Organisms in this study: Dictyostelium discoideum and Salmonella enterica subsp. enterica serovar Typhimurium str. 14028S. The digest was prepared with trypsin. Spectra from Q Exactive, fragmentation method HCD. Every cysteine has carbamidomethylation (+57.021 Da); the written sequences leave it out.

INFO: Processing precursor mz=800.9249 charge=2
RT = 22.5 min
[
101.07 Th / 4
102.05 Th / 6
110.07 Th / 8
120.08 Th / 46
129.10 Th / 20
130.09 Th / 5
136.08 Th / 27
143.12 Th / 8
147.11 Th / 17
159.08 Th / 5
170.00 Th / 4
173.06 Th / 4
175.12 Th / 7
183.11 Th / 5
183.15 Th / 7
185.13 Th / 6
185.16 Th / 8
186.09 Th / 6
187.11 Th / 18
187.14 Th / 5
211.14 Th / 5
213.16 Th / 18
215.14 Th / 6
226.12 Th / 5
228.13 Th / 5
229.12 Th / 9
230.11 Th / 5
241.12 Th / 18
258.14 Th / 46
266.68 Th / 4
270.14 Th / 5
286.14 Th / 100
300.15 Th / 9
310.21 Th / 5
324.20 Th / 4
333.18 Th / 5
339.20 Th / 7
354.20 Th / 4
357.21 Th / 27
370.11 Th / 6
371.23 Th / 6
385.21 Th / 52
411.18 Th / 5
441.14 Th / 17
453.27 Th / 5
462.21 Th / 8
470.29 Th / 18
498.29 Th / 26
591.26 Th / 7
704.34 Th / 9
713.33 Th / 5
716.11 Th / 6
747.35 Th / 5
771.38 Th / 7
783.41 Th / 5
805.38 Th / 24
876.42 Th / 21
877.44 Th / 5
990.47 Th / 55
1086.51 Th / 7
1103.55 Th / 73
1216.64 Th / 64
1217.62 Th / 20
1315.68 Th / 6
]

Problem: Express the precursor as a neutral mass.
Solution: Evaluating 2 × (m/z − 1.00728) gives 1599.835 Da.

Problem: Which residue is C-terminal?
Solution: Lysine [K].

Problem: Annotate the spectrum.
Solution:
147.11: y1
333.18: y3
462.21: y4
591.26: y5
704.34: y6
805.38: y7
876.42: y8
990.47: y9
1103.55: y10
1216.64: y11
173.06: b2
286.14: b3
385.21: b4
498.29: b5
129.10: y1-H2O
130.09: y1-NH3
1086.51: y10-NH3
258.14: a3
357.21: a4
470.29: a5
185.16: int. LV-CO
186.09: int. NA
187.14: int. TL-CO
213.16: int. LV
215.14: int. TL
228.13: int. LN
102.05: imm E

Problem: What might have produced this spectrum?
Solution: N[Deamidated]GLVLLNATLEEADK, probability 0.98